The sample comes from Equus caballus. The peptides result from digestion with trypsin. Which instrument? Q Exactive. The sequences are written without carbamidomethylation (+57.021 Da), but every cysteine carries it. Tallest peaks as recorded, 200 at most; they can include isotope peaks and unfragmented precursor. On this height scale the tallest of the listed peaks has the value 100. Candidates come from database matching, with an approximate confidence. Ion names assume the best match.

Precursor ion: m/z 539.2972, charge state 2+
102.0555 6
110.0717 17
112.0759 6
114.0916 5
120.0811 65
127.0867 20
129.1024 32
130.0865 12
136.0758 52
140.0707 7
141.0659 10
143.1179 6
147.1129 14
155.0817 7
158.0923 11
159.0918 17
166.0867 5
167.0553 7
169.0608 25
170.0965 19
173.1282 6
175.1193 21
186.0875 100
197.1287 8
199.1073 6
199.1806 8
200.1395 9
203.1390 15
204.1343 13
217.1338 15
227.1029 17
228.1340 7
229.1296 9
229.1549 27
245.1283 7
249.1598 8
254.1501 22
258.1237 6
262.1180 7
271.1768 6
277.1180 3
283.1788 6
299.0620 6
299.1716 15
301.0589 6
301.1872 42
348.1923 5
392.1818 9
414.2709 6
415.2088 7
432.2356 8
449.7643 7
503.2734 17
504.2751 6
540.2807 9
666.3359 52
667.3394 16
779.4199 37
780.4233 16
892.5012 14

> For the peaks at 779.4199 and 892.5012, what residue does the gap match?
Taking the difference yields 113.0813, in agreement with leucine or isoleucine (L/I), residue mass 113.0841.

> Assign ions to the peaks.
175.1193 (y1 +R); 432.2356 (y3 +WA); 503.2734 (y4 +A); 666.3359 (y5 +Y); 779.4199 (y6 +L); 892.5012 (y7 +I); 186.0875 (b2 +AN); 299.1716 (b3 +I); 229.1296 (y2-NH3); 415.2088 (y3-NH3); 169.0608 (b2-NH3); 158.0923 (a2); 271.1768 (a3); 200.1395 (internal-NI-CO); 228.1340 (internal-NI); 258.1237 (internal-AW); 348.1923 (internal-LYA); 136.0758 (Imm-Y); 159.0918 (Imm-W); 504.2751 (y4 isotope); 667.3394 (y5 isotope); 780.4233 (y6 isotope)

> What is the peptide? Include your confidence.
ANILYAWAR
Probability: 0.99